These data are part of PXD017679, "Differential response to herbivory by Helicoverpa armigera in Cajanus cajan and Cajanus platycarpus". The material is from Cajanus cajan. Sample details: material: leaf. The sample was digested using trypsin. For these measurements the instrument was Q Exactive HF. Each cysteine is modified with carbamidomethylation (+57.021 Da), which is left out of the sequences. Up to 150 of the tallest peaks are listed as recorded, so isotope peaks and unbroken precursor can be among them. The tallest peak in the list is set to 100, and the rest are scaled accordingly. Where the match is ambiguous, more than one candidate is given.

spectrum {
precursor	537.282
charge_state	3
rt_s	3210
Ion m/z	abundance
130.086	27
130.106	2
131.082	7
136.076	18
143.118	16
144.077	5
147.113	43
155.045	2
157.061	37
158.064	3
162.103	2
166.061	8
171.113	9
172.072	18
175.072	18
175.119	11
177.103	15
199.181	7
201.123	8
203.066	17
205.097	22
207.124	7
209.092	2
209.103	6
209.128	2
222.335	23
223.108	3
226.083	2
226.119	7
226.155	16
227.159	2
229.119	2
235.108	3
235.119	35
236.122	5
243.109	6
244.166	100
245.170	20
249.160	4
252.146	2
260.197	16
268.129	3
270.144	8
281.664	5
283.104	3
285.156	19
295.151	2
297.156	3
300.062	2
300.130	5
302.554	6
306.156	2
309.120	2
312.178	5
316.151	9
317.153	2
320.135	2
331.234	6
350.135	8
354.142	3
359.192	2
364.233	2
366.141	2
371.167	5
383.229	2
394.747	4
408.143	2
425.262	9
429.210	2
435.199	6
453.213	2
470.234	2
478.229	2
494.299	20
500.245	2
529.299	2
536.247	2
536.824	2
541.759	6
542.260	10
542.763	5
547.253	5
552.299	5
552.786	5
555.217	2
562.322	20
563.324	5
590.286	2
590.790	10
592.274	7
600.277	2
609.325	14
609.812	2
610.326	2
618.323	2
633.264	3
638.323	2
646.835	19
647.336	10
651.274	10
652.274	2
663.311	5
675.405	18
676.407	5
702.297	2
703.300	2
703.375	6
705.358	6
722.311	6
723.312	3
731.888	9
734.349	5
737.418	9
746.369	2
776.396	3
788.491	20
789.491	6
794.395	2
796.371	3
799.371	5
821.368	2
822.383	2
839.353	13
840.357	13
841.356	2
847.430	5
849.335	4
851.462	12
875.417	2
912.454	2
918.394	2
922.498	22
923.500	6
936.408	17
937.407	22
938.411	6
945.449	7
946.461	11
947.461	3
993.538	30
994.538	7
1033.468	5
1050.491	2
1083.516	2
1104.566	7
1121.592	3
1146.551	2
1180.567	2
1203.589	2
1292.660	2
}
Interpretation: FGLGNQAANKDYALK
Confidence: 0.99
Runners-up: none in contention
Chemical formula: C72H112N20O22
Monoisotopic mass: 1608.8260 Da
Explained intensity: 32%
Bonds covered: 14 of 14
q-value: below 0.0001
Observed mass: 1608.824 Da
Residues the ladder does not order: none
Interpreted peaks: y1 147.113, y2 260.197, y3 331.234, y4 494.299, y5 609.325, y6 737.418, y7 851.462, y8 922.498, y9 993.538, y10 1121.592, y11^2 618.323, y12 1292.660, y12^2 646.835, y13^2 703.375, y14^2 731.888, b2 205.097, y1-NH3 130.086, y10-NH3 1104.566, y10-H2O^2 552.299, y10-NH3^2 552.786, y11-NH3^2 609.812, y12-NH3^2 638.323, b6-NH3 600.277, a2 177.103, int. LGN 285.156, int. GNQ 300.130, int. DYA 350.135, int. GNQA 371.167, int. ANKD 429.210, int. KDYA 478.229, Imm-Y 136.076, y5 13C 610.326, y12^2 13C 647.336, y8 13C 923.500, y9 13C 994.538
Likely also present: SDLLPHAETDAVDPK, charge 3, m/z 536.60; its peaks: b2 203.066, y2 244.166, b3 316.151, y3 359.192, y5 529.299, y9 945.449